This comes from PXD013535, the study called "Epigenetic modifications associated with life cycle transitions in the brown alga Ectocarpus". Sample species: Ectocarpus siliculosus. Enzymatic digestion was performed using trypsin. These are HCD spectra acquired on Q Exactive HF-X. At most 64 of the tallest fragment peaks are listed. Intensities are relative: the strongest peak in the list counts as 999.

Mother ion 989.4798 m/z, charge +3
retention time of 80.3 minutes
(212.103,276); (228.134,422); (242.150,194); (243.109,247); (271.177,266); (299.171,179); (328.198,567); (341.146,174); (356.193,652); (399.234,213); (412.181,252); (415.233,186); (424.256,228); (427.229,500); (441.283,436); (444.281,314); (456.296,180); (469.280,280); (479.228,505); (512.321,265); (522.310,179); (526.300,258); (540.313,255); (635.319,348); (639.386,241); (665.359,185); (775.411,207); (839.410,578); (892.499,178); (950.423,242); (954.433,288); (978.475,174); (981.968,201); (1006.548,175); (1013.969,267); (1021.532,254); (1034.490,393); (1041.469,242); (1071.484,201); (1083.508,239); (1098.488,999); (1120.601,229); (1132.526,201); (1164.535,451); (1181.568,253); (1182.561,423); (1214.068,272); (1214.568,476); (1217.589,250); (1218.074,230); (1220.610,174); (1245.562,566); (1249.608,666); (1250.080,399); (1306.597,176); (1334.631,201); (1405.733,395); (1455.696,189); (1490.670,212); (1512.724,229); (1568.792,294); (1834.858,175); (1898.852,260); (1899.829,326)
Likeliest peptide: IGGAGLAVWDKPEC(+57.02)GPLFGSDGFGVGM(+15.99)QK, 99%
PTMs: carbamidomethylation on C14 and oxidation on M27
Calculated monoisotopic mass: 2965.4103 Da
Precursor error: +2.5 ppm
Cleavages seen: 18 of 28
From protein: TLDc domain-containing protein (Esi_0010_0088, D8LBZ9)
Position in protein: 229-257
Species: Ectocarpus siliculosus
Neutral mass: 2965.418 Da
Order taken from the database: I1-G3, P12-C14, P16-L17, G22-F23, G24-V25, G26-K29
Peaks accounted for: 1098.488 -> y11; 356.193 -> b5; 839.410 -> y8; 328.198 -> a5; 1245.562 -> y12; 479.228 -> y4; 1214.568 -> y22(2+) 13C; 1164.535 -> y21(2+); 441.283 -> a6; 228.134 -> b3; 1034.490 -> y11-CH4SO; 635.319 -> y6; 954.433 -> y9; 469.280 -> b6; 1214.068 -> y22(2+); 1013.969 -> y19(2+); 271.177 -> a4; 512.321 -> a7; 1898.852 -> y18; 540.313 -> b7; 1181.568 -> y12-CH4SO; 243.109 -> int GGAG; 1041.469 -> y10; 639.386 -> b8; 1512.724 -> y15; 775.411 -> y8-CH4SO; 1334.631 -> y25(2+); 981.968 -> y19-CH4SO(2+); 1071.484 -> y20(2+); 1132.526 -> y21-CH4SO(2+); 242.150 -> int AGL; 1455.696 -> y14; 415.233 -> y4-CH4SO; 299.171 -> b4; 522.310 -> b7-H2O